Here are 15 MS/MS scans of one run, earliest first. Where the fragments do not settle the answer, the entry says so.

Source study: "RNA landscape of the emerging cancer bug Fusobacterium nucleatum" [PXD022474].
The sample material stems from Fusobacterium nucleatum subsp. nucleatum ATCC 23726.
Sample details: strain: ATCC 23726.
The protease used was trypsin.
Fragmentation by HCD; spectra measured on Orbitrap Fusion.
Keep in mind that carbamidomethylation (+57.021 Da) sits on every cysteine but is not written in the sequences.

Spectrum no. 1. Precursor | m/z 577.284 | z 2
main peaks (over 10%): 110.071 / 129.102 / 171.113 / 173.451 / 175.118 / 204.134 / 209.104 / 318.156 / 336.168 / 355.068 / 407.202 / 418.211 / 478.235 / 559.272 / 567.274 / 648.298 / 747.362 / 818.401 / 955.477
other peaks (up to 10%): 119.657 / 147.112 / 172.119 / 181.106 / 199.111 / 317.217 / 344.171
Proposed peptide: (+26)-ATHAVTENER
Estimated probability: 85%
Fragment matches: 110.071: immonium H; 171.113: a2; 175.118: y1; 199.111: b2; 209.104: HA internal; 318.156: b3-18; 336.168: b3; 407.202: b4; 418.211: y3; 478.235: y8^2; 648.298: y5; 747.362: y6; 818.401: y7; 955.477: y8

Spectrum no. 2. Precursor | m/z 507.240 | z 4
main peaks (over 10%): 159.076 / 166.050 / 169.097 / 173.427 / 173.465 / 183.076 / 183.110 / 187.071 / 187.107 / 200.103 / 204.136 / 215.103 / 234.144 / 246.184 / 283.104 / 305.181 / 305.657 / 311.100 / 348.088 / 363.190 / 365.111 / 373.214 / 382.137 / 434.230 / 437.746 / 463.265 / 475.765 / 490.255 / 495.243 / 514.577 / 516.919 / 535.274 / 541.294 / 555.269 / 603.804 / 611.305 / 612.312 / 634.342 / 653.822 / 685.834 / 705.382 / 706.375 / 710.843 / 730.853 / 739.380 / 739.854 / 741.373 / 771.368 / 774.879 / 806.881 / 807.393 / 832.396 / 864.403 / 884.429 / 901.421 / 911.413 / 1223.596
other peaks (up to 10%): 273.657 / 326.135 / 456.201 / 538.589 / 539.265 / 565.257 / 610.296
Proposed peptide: AQVDAGNM(ox)PHDRQVGQ(deam)TGK
Estimated probability: 85%
Alternatives: AQVDAGNM(ox)PHDRQ(deam)VGQTGK - 15%
The site of the modification is ambiguous.
Fragment matches under the best match: 183.076: b2-17; 187.107: y2-17; 200.103: b2; 204.136: y2; 305.181: y3; 434.230: y4; 437.746: y8^2; 514.577: y14^3; 555.269: y10-17^2; 603.804: y11-17^2; 612.312: y11^2; 685.834: y12^2; 771.368: y14^2; 774.879: y15-64^2; 806.881: y15^2; 832.396: y16-64^2; 864.403: y16^2; 1223.596: y11

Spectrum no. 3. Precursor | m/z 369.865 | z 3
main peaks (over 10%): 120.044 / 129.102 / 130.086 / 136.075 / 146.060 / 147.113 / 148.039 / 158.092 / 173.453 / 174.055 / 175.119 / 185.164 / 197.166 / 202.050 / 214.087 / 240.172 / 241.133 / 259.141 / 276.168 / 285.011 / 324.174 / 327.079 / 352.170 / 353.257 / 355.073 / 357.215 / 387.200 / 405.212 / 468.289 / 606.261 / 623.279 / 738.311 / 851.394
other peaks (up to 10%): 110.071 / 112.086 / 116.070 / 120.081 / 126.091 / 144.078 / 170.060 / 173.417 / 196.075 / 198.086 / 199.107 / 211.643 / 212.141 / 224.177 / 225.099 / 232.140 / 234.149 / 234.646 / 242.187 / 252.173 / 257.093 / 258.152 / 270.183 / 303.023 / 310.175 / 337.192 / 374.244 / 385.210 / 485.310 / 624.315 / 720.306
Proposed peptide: KKIDW(diox)ETR
Estimated probability: 90%
Fragment matches: 112.086: immonium R-17; 129.102: b2^2; 158.092: y1-17; 175.119: y1; 234.149: b4-18^2; 234.646: b4-17^2; 240.172: b2-17; 242.187: KI internal; 259.141: y2-17; 276.168: y2; 353.257: b3-17; 357.215: KID internal; 387.200: y3-18; 405.212: y3; 468.289: b4-17; 485.310: b4; 606.261: y4-17; 623.279: y4; 720.306: y5-18; 738.311: y5; 851.394: y6

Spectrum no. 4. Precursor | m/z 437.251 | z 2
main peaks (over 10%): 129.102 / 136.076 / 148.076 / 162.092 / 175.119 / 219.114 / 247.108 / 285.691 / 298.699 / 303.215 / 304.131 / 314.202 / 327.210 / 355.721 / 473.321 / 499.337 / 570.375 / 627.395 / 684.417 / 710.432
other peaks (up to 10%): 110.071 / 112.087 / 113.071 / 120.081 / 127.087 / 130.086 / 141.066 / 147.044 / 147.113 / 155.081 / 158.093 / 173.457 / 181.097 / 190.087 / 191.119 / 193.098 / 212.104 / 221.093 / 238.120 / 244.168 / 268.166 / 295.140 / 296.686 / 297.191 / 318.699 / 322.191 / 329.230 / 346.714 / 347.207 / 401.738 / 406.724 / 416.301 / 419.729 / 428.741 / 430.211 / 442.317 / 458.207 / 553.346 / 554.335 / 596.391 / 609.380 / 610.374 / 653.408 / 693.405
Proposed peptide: (+26)-YGGPGLKR
Estimated probability: 30%
Fragment matches: 112.087: immonium R-17; 127.087: GP-28 internal; 136.076: immonium Y; 155.081: GP internal; 158.093: y1-17; 162.092: a1; 175.119: y1; 190.087: b1; 212.104: GGP internal; 219.114: a2; 247.108: b2; 268.166: PGL internal; 285.691: y5^2; 303.215: y2; 304.131: b3; 314.202: y6^2; 416.301: y3; 428.741: prec-17^2; 430.211: a5; 458.207: b5; 473.321: y4; 553.346: y5-17; 570.375: y5; 610.374: y6-17; 627.395: y6; 684.417: y7

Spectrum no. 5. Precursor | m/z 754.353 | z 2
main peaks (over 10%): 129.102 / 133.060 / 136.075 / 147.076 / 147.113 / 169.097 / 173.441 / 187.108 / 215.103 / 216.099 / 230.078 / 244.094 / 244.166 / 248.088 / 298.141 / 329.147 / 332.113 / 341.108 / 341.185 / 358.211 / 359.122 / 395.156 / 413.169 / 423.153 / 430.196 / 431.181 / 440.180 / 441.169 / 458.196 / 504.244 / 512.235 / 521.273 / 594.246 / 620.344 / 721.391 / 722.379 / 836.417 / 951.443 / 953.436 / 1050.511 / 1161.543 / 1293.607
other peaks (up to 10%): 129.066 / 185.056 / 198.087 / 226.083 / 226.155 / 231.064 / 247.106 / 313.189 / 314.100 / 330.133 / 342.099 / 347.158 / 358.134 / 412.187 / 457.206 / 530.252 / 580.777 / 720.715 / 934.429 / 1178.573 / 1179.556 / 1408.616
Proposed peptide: VDNQ(deam)VDDTVYNPK
Estimated probability: 45%
Alternatives: VDN(deam)QVDDTVYNPK - 45%; VDNQVDDTVYNPK picked at isotope +1 - 10%
Fragment matches under the best match: 129.102: y1-18; 136.075: immonium Y; 147.113: y1; 187.108: a2; 215.103: b2; 216.099: NQ(deam)-28 internal; 226.155: y2-18; 230.078: DN internal; 244.094: NQ(deam) internal; 244.166: y2; 329.147: b3; 341.185: y3-17; 358.211: y3; 359.122: DNQ(deam) internal; 431.181: VDDT internal; 440.180: b4-18; 504.244: y4-17; 521.273: y4; 620.344: y5; 721.391: y6; 836.417: y7; 951.443: y8; 1050.511: y9; 1161.543: y10-18; 1179.556: y10; 1293.607: y11; 1408.616: y12

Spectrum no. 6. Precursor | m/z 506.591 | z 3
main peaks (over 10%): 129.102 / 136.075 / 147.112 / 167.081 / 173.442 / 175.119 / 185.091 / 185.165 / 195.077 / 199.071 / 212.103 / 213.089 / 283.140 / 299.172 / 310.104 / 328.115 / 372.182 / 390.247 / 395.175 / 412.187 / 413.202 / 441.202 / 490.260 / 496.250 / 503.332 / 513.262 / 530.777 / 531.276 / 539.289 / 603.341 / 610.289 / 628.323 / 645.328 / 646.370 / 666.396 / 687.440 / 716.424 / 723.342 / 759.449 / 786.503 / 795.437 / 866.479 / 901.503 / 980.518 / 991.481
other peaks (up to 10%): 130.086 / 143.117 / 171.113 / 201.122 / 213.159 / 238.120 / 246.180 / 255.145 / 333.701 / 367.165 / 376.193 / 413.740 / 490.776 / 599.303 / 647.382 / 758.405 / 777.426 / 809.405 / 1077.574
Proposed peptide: (+26)-EGDLPNAEYLSKR
Estimated probability: 85%
Fragment matches: 136.075: immonium Y; 175.119: y1; 185.091: a2; 195.077: b2-18; 201.122: LS internal; 212.103: PN internal; 213.089: b2; 283.140: PNA internal; 310.104: b3-18; 328.115: b3; 333.701: y5^2; 390.247: y3; 412.187: PNAE internal; 413.202: a4; 441.202: b4; 503.332: y4; 530.777: y9-17^2; 531.276: y9-17^2 iso1; 539.289: y9^2; 666.396: y5; 723.342: b7; 777.426: y6-18; 795.437: y6; 866.479: y7; 980.518: y8; 1077.574: y9

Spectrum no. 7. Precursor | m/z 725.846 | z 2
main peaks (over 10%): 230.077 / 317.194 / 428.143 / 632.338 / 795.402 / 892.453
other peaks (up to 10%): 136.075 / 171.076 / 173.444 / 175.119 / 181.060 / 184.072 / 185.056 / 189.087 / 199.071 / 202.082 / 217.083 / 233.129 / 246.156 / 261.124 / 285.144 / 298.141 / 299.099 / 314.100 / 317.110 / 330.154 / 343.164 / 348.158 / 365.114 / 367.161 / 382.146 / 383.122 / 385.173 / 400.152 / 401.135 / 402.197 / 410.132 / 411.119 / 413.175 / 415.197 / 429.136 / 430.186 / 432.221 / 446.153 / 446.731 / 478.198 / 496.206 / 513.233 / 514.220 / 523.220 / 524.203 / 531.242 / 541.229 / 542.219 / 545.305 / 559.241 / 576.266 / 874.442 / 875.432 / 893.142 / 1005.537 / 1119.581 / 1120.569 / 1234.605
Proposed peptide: ESN(deam)NLPYSLDAAR
Estimated probability: 85%
Alternatives: ESNN(deam)LPYSLDAAR - 15%
The site of the modification is ambiguous.
Fragment matches under the best match: 136.075: immonium Y; 175.119: y1; 189.087: a2; 199.071: b2-18; 202.082: N(deam)N-28 internal; 217.083: b2; 230.077: N(deam)N internal; 233.129: PY-28 internal; 246.156: y2; 261.124: PY internal; 299.099: SN(deam)N-18 internal; 314.100: b3-18; 317.110: SN(deam)N internal; 317.194: y3; 343.164: N(deam)NL internal; 348.158: PYS internal; 415.197: y4-17; 428.143: b4-18; 432.221: y4; 446.153: b4; 446.731: y8^2; 531.242: a5; 541.229: b5-18; 545.305: y5; 559.241: b5; 576.266: PYSLD internal; 632.338: y6; 795.402: y7; 874.442: y8-18; 875.432: y8-17; 892.453: y8; 1005.537: y9; 1119.581: y10; 1234.605: y11

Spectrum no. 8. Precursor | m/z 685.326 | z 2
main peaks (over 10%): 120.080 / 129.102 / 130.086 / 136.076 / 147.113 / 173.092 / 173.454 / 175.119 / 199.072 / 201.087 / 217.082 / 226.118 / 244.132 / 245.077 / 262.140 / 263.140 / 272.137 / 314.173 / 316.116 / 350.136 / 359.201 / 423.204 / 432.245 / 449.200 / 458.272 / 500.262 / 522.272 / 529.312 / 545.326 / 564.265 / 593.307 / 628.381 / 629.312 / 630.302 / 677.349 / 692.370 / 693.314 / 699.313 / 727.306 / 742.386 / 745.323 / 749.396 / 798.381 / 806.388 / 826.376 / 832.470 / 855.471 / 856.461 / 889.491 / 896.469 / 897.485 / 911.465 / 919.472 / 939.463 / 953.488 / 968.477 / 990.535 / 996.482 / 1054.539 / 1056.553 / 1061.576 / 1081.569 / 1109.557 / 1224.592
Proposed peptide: N(deam)EATGFGVAVTM(ox)R
Estimated probability: 98%
Fragment matches: 120.080: immonium F; 175.119: y1; 217.082: a2; 245.077: b2; 316.116: b3; 423.204: y3; 458.272: y4-64; 522.272: y4; 529.312: y5-64; 593.307: y5; 628.381: y6-64; 692.370: y6; 749.396: y7; 832.470: y8-64; 889.491: y9-64; 896.469: y8; 953.488: y9; 990.535: y10-64; 1054.539: y10; 1061.576: y11-64

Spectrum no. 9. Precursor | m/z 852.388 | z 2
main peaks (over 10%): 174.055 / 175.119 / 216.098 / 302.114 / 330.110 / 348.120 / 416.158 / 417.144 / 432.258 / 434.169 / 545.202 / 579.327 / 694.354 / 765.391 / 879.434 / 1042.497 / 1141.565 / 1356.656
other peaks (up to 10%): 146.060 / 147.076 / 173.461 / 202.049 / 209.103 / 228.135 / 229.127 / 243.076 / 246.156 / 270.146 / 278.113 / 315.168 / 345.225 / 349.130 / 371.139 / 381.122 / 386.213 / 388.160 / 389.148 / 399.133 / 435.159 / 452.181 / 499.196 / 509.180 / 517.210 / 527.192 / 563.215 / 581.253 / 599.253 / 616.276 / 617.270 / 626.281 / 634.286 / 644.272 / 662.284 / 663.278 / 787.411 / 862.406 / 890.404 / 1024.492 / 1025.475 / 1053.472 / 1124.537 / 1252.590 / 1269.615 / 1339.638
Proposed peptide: EW(diox)SQVYNADFSVAR
Estimated probability: 90%
Fragment matches: 175.119: y1; 216.098: SQ internal; 228.135: QV internal; 229.127: y2-17; 246.156: y2; 278.113: YN internal; 315.168: SQV internal; 330.110: b2-18; 345.225: y3; 348.120: b2; 416.158: W(diox)SQ-18 internal; 417.144: b3-18; 432.258: y4; 434.169: W(diox)SQ internal; 545.202: b4-18; 563.215: b4; 579.327: y5; 634.286: a5; 644.272: b5-18; 662.284: b5; 694.354: y6; 765.391: y7; 862.406: y8-17; 879.434: y8; 1024.492: y9-18; 1025.475: y9-17; 1042.497: y9; 1124.537: y10-17; 1141.565: y10; 1252.590: y11-17; 1269.615: y11; 1339.638: y12-17; 1356.656: y12

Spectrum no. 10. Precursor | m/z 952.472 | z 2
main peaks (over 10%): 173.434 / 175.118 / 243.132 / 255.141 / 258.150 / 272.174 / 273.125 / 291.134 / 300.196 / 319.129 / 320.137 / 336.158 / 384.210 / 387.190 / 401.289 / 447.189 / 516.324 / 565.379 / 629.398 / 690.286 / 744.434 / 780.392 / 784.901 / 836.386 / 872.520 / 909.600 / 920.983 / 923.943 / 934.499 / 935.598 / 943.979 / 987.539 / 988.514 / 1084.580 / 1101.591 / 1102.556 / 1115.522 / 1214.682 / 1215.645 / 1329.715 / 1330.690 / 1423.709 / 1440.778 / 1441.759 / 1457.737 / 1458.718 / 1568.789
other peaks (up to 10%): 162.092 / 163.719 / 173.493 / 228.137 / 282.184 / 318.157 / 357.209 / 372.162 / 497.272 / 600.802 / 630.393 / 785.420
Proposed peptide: (+26)-EYQQDLNDKDLDIIR
Estimated probability: 90%
Fragment matches: 175.118: y1; 291.134: a2; 319.129: b2; 401.289: y3; 447.189: b3; 516.324: y4; 629.398: y5; 690.286: b5; 744.434: y6; 784.901: y13-17^2; 872.520: y7; 987.539: y8; 1084.580: y9-17; 1101.591: y9; 1214.682: y10; 1329.715: y11; 1457.737: y12; 1568.789: y13-17

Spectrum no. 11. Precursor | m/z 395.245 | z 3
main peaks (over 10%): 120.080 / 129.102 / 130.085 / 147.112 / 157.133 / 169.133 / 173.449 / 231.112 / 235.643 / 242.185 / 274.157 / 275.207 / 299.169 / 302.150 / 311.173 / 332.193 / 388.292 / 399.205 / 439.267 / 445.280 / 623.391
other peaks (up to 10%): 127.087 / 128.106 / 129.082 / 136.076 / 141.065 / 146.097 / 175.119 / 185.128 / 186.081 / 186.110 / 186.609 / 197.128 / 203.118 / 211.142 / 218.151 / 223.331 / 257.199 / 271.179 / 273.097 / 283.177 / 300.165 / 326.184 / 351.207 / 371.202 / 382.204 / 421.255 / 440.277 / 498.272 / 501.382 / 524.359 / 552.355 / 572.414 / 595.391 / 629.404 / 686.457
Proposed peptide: (+26)-FGAPVNAILKK
Estimated probability: 90%
Fragment matches: 120.080: immonium F; 129.102: y1-18; 130.085: y1-17; 146.097: a1; 147.112: y1; 157.133: AI-28 internal; 169.133: PV-28 internal; 185.128: AI internal; 197.128: PV internal; 203.118: a2; 231.112: b2; 242.185: LK internal; 257.199: y2-18; 274.157: a3; 275.207: y2; 299.169: NAI internal; 302.150: b3; 311.173: PVN internal; 388.292: y3; 399.205: b4; 498.272: b5; 501.382: y4; 572.414: y5; 686.457: y6

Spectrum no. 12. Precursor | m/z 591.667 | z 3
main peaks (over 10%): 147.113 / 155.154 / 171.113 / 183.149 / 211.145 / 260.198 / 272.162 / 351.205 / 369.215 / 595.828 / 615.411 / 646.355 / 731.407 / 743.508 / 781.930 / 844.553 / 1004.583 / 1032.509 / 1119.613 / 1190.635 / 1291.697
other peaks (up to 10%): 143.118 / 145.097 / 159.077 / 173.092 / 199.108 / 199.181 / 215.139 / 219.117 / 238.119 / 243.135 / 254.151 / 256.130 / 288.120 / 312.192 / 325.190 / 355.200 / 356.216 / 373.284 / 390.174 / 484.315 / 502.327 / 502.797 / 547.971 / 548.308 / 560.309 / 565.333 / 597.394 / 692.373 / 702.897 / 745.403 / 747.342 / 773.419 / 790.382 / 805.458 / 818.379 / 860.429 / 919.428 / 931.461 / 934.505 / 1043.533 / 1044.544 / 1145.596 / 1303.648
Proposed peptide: (+26)-IATGLTADCTKLELLK
Estimated probability: 85%
Fragment matches: 143.118: GL-28 internal; 145.097: AT-28 internal; 147.113: y1; 159.077: TG internal; 171.113: GL internal; 173.092: AT internal; 183.149: a2; 211.145: b2; 215.139: LT internal; 243.135: LE internal; 254.151: TGL-18 internal; 260.198: y2; 272.162: TGL internal; 288.120: TAD internal; 312.192: b3; 351.205: b4-18; 369.215: b4; 373.284: y3; 484.315: y4-18; 502.327: y4; 502.797: y8^2; 560.309: y9^2; 565.333: b6-18; 595.828: y10^2; 597.394: y5-18; 615.411: y5; 646.355: y11^2; 702.897: y12^2; 731.407: y13^2; 743.508: y6; 773.419: y14-17^2; 781.930: y14^2; 844.553: y7; 1004.583: y8; 1119.613: y9; 1291.697: y11

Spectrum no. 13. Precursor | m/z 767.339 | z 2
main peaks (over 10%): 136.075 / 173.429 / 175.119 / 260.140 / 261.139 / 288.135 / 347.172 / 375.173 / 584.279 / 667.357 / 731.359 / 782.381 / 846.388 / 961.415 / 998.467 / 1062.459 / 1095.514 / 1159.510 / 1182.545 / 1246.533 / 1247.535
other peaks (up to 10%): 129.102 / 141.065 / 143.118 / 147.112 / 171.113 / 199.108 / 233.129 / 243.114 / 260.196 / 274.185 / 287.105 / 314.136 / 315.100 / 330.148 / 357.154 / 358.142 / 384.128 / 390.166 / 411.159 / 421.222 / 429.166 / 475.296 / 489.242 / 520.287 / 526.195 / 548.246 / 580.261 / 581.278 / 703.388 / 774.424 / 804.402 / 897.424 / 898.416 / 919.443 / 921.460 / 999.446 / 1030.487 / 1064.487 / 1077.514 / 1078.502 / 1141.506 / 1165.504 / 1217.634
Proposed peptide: (+26)-NFSPTDDFYM(ox)VR
Estimated probability: 85%
Fragment matches: 136.075: immonium Y; 141.065: b1; 171.113: PT-28 internal; 175.119: y1; 199.108: PT internal; 260.140: a2; 274.185: y2; 288.135: b2; 314.136: PTD internal; 347.172: a3; 357.154: b3-18; 358.142: b3-17; 375.173: b3; 421.222: y3; 520.287: y4-64; 580.261: y9^2; 584.279: y4; 667.357: y5-64; 731.359: y5; 782.381: y6-64; 846.388: y6; 961.415: y7; 1062.459: y8; 1095.514: y9-64; 1141.506: y9-18; 1159.510: y9; 1182.545: y10-64; 1246.533: y10; 1247.535: y10 iso1

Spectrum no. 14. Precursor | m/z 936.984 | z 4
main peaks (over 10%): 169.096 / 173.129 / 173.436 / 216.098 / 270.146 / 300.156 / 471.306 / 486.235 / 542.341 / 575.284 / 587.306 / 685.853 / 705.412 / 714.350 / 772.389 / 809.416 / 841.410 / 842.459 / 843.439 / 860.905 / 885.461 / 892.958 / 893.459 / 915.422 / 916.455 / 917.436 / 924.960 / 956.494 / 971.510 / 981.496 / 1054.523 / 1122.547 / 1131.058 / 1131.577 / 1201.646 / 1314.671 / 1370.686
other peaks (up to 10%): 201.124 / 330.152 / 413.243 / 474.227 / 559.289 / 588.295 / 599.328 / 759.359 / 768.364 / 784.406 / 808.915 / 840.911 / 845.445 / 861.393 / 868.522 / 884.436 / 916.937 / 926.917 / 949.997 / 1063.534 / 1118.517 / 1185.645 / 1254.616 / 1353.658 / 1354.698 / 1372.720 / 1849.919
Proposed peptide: ITDSGINALANSNVIADLLPATSFNLM(ox)EHYAPARK picked at isotope +1
Estimated probability: 90%
Fragment matches: 270.146: PAT internal; 300.156: IAD internal; 471.306: y4; 474.227: b5; 542.341: y5; 587.306: b6; 705.412: y6; 772.389: b8; 808.915: y14-64^2; 809.416: y14-64^2 iso1; 840.911: y14^2; 841.410: y14^2 iso1; 842.459: y7; 885.461: b9; 892.958: y16-64^2; 893.459: y16-64^2 iso1; 916.455: y16-17^2; 924.960: y16^2; 956.494: b10; 971.510: y8; 981.496: y17^2; 1122.547: y20-17^2; 1131.058: y20^2; 1254.616: b13-17; 1353.658: b14-17; 1370.686: b14

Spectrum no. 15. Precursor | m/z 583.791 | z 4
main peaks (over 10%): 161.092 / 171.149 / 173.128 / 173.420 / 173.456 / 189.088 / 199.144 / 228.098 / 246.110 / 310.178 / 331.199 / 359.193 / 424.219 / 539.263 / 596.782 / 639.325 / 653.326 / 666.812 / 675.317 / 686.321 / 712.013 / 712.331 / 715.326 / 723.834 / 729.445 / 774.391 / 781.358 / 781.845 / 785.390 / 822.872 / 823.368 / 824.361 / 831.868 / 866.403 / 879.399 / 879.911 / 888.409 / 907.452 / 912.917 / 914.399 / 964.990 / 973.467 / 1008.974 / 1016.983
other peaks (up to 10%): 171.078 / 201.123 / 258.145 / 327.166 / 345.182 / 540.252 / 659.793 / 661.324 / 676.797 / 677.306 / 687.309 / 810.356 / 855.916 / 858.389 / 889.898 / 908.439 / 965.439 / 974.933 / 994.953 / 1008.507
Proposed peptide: VVTSGIITDNPGLLEVFDNYK plus a calcium ion in place of two protons (+37.947 Da), site not determined
Estimated probability: 90%
Fragment matches: 161.092: TS-28 internal; 171.078: TS-18 internal; 171.149: a2; 173.128: VT-28 internal; 189.088: TS internal; 199.144: b2; 201.123: VT internal; 228.098: TSG-18 internal; 246.110: TSG internal; 258.145: SGI internal; 310.178: y2; 359.193: TSGI internal; 424.219: y3; 666.812: y11^2; 686.321: y5; 715.326: y12-17^2; 723.834: y12^2; 781.358: y13^2; 785.390: y6; 822.872: y14-18^2; 823.368: y14-17^2; 831.868: y14^2; 879.399: y15-18^2; 879.911: y15-17^2; 888.409: y15^2; 973.467: y17^2; 1016.983: y18^2